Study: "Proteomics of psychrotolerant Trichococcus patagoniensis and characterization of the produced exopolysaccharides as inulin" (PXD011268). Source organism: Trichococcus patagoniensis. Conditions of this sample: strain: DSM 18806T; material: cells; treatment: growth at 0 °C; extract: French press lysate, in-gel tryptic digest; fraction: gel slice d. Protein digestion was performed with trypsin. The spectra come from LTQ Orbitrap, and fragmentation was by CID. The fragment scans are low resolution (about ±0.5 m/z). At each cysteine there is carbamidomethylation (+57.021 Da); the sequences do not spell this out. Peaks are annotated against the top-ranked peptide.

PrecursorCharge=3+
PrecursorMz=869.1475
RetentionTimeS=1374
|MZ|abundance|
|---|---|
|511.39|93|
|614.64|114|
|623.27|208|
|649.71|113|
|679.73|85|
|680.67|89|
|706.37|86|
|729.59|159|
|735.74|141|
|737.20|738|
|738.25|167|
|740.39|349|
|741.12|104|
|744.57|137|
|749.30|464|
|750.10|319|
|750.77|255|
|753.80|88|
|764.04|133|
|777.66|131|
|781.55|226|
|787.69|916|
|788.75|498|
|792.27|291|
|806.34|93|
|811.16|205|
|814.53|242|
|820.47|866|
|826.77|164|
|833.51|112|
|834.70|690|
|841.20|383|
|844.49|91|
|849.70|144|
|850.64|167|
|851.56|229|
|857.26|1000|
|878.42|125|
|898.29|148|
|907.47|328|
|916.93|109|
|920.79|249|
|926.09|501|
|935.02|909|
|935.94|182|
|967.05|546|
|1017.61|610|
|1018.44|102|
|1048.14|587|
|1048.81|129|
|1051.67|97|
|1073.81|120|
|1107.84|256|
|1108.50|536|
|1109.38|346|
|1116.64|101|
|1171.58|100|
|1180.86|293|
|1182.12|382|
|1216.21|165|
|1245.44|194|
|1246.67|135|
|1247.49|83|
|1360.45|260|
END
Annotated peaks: 511.39 [y4], 737.20 [y6 +PE], 907.47 [y8 +GI], 1108.50 [y11 +GGS], 1245.44 [y12 +H], 679.73 [y13^2 +L], 729.59 [y14^2 +V], 834.70 [y16^2 +PL], 898.29 [y17^2 +K], 967.05 [y18^2 +H], 1017.61 [y19^2 +T], 1182.12 [y22^2 +SEL], 680.67 [b12^2], 749.30 [b13^2 +H], 806.34 [b15^2 +GG], 878.42 [b17^2 +SG], 935.02 [b18^2 +I], 1048.14 [b20^2 +PE], 1116.64 [b21^2 +H], 1180.86 [b22^2 +Q], 787.69 [b22^3], 820.47 [b23^3 +V], 792.27 [b7-18], 740.39 [b13-18^2], 926.09 [b18-18^2], 1171.58 [b22-18^2], 623.27 [y12^2 or y5-17], 738.25 [y6 iso1], 1109.38 [y11 iso1]
Proposed peptides:
* EISELTHKPLVLHGGSGIPEHQVK (99%)
Formula: C116H189N33O35
Calculated mass: 2604.4024 Da
Precursor error: +7.0 ppm
Explained intensity: 61%
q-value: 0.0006
Organism: Trichococcus patagoniensis
Order not fixed by the main ion series: E1-I2, S3-L5, P9-L10, P19-E20